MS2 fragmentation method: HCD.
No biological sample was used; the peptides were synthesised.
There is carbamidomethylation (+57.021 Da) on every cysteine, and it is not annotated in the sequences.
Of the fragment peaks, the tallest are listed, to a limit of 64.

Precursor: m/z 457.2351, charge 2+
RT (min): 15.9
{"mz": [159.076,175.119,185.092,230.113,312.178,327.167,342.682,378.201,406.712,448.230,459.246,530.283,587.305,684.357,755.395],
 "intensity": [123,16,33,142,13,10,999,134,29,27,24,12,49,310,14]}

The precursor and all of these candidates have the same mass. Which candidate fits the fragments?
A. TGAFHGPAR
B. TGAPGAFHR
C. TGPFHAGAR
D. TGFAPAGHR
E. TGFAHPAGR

Candidate B. Matched b and y fragment ions: 8 for A, 13 for B, 5 for C, 6 for D and 5 for E.

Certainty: 0.99
Ions assigned:
b2: 159.076
y1: 175.119
b3: 230.113
y2: 312.178
b4: 327.167
y6 2+: 342.682
y7 2+: 378.201
y8 2+: 406.712
parent-H2O 2+: 448.230
y3: 459.246
y4: 530.283
y5: 587.305
y6: 684.357
y7: 755.395